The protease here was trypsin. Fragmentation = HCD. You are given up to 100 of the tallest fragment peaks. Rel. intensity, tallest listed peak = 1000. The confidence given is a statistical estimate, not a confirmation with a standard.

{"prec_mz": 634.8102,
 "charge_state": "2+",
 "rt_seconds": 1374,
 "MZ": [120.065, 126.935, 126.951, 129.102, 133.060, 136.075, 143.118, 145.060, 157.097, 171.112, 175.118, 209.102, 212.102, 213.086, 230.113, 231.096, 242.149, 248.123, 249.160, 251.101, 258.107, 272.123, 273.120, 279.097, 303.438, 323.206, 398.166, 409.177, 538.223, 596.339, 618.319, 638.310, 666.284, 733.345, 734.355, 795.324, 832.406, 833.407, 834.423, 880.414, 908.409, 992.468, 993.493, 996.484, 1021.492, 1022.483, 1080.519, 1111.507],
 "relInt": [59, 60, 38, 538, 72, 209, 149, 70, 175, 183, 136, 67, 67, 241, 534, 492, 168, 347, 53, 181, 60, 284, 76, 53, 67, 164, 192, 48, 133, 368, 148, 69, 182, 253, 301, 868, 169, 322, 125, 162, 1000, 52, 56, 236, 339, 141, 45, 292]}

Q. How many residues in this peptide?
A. Length: 11 residues.

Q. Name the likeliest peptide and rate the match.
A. HAEAEQELIQT (99%)

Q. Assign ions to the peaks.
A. b8 = 908.409, b7 = 795.324, y2-H2O = 230.113, y2-NH3 = 231.096, y2 = 248.123, b9 = 1021.492, int AEA = 272.123, b7++ = 398.166, b6 = 666.284, int IQ = 242.149, a8 = 880.414, b5 = 538.223, b2 = 209.102, int EQ = 258.107, y1 = 120.065, a9 = 993.493, b4 = 409.177

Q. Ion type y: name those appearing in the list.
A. y1 and y2.

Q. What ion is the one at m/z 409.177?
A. For m/z 409.177, the assignment is b4: the first 4 residues (HAEA), charge 1+.